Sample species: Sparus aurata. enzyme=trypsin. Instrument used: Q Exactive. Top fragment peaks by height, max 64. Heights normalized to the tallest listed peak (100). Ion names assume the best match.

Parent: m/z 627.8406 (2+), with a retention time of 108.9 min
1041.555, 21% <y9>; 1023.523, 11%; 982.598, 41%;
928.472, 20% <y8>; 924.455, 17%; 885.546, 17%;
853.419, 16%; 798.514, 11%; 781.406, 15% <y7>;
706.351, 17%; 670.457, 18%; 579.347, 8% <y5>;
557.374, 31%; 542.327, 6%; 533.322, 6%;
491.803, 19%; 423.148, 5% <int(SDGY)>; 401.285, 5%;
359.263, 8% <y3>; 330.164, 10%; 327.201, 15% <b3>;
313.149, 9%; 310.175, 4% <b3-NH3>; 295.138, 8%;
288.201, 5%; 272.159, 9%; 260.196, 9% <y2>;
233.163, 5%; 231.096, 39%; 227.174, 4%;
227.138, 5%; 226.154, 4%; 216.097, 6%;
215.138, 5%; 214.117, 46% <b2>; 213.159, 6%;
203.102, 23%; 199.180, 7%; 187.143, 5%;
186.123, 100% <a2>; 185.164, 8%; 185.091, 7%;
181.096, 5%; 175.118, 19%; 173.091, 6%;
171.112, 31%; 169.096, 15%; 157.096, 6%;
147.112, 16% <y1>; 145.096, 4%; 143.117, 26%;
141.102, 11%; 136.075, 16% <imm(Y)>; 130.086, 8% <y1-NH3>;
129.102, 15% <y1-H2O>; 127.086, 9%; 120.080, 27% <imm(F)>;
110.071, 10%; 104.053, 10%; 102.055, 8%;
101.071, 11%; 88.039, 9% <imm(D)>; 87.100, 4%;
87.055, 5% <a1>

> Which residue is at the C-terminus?
The residue is lysine (K).

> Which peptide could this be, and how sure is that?
NVLFSDGYVLK
Reliability: 0.99
Next best: nothing close